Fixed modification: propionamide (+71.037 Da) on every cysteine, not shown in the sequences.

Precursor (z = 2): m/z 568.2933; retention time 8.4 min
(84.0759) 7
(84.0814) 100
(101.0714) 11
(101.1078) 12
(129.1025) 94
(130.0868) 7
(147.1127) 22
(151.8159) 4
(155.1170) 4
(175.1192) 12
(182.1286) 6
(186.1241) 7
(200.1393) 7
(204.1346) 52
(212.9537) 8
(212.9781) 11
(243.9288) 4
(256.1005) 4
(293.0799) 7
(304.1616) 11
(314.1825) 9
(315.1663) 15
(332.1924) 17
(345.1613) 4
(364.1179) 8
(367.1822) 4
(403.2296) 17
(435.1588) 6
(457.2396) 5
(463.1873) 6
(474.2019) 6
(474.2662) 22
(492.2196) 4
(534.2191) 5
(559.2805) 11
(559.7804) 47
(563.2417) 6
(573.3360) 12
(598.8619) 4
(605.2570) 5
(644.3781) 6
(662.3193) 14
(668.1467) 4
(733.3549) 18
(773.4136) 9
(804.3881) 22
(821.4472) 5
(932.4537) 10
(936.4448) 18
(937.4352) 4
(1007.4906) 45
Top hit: KAM(+31.99)EAVAAQGK
Confidence in the match: 0.90
Runners-up: none found
Elemental formula: C46H82N14O17S
Mass error: +1.5 ppm
Backbone bonds with an ion: 10 of 10
Observed mass: 1134.572 Da
Order not shown by the fragments: none
Fragment annotation:
84.0814: K-NH3 immonium
129.1025: y1-H2O
204.1346: y2
559.7804: precursor-NH3^2
1007.4906: y10
147.1127: y1
804.3881: b8
474.2662: y5
733.3549: b7
936.4448: y9
403.2296: y4
332.1924: y3
315.1663: y3-NH3
662.3193: b6
573.3360: y6
101.1078: a1
559.2805: precursor-H2O^2
101.0714: Q immonium
932.4537: b9
773.4136: y8
314.1825: y3-H2O
364.1179: int AM(+31.99)E
186.1241: y2-H2O
200.1393: b2
130.0868: y1-NH3
293.0799: int M(+31.99)E
644.3781: y7
182.1286: b2-H2O
463.1873: int M(+31.99)EAV
474.2019: b4-H2O
457.2396: y5-NH3
367.1822: b7^2
345.1613: b3-H2O

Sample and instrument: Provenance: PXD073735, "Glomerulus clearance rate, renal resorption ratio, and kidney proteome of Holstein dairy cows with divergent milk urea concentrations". The biological source of the sample is Bos taurus. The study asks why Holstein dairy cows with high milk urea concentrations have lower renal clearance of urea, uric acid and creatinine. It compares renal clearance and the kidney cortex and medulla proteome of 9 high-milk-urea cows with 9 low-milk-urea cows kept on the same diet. The proteins had been digested by trypsin. Instrument for these spectra: Q Exactive HF.